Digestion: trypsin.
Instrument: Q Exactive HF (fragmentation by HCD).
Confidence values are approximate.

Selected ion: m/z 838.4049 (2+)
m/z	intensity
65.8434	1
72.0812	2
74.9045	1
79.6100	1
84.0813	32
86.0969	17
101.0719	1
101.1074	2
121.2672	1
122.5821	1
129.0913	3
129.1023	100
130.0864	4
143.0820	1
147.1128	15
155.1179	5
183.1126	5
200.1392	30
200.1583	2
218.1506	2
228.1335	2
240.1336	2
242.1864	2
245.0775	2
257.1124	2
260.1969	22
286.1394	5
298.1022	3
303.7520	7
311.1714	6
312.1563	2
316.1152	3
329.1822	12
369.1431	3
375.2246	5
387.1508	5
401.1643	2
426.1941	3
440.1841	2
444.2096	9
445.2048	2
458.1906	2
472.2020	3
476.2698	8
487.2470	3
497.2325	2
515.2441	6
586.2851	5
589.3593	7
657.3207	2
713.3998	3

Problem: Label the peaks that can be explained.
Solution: 147.1128 y1, 260.1969 y2, 375.2246 y3, 476.2698 y4, 589.3593 y5, 200.1392 b2, 329.1822 b3, 444.2096 b4, 515.2441 b5, 586.2851 b6, 657.3207 b7, 129.1023 y1-H2O, 130.0864 y1-NH3, 242.1864 y2-H2O, 183.1126 b2-NH3, 311.1714 b3-H2O, 312.1563 b3-NH3, 426.1941 b4-H2O, 497.2325 b5-H2O, 143.0820 int. AA, 245.0775 int. ED, 298.1022 int. EDA-H2O, 316.1152 int. EDA, 387.1508 int. EDAA, 84.0813 immonium K-NH3, 86.0969 immonium L/I, 101.1074 immonium K

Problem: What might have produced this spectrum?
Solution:
* AKEDAAAEDADLTDLK	confident